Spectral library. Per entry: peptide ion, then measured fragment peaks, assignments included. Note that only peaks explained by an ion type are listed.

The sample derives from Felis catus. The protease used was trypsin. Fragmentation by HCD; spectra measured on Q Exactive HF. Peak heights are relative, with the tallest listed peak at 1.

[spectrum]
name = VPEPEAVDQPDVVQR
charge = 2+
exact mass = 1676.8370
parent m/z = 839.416
m/z  height  assignment
169.134  0.50  a2
175.119  0.48  y1
197.129  0.50  b2
298.140  0.65  internal PEA
326.171  0.31  b3
397.210  0.21  internal PEAV
402.248  0.15  y3
501.314  0.43  y4
512.235  0.23  internal PEAVD
676.845  0.46  y12^2+
713.396  0.87  y6
824.430  0.16  y7-NH3
841.454  0.69  y7
956.483  0.83  y8
1055.551  0.38  y9
1126.589  0.48  y10
1255.638  0.16  y11
1352.685  1.00  y12
1481.728  0.27  y13
Match confidence: very likely, 90%

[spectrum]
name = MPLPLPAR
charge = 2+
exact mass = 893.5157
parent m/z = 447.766
m/z  height  assignment
70.066  0.92  Imm-P
86.097  1.00  Imm-L/I
104.053  0.46  Imm-M
169.097  0.03  internal PA
175.119  0.23  y1
183.149  0.49  internal PL-CO
201.106  0.15  a2
211.144  0.26  internal PL
229.101  0.12  b2
277.177  0.11  y5^2+
324.177  0.04  b3-H2O
326.182  0.18  y3-NH3
342.185  0.29  b3
343.210  0.18  y3
456.293  0.05  y4
536.320  0.04  y5-NH3
553.346  0.91  y5
666.430  0.14  y6
763.484  0.12  y7
Match confidence: near certain, 99%

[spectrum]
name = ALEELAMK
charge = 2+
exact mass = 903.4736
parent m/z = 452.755
m/z  height  assignment
84.045  0.04  Imm-E-H2O
84.082  0.12  Imm-K-NH3
86.097  1.00  Imm-L/I
102.056  0.04  Imm-E
104.053  0.03  Imm-M
129.102  0.21  y1-H2O
130.087  0.13  y1-NH3
147.113  0.28  y1
157.134  0.36  a2
185.128  0.09  b2
261.126  0.05  y2-NH3
278.154  0.09  y2
349.190  0.05  y3
354.165  0.03  internal LEE-H2O
372.177  0.04  internal LEE
462.276  0.04  y4
591.317  0.03  y5
720.363  0.06  y6
Match confidence: very likely, 90%

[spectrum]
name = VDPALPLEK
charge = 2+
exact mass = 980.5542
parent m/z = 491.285
m/z  height  assignment
70.066  1.00  Imm-P
72.082  0.35  Imm-V
84.045  0.12  Imm-E-H2O
84.082  0.10  Imm-K-NH3
86.097  0.47  Imm-L/I
88.040  0.05  Imm-D
102.056  0.08  Imm-E
129.103  0.16  y1-H2O
130.087  0.08  y1-NH3
147.113  0.12  y1
187.108  0.07  a2
215.103  0.05  b2
276.156  0.04  y2
282.182  0.05  internal PAL
340.185  0.04  internal PLE
384.237  0.10  y7^2+
486.286  0.14  y4
496.278  0.06  b5
599.380  0.04  y5
670.411  0.04  y6
767.459  0.05  y7
Match confidence: near certain, 99%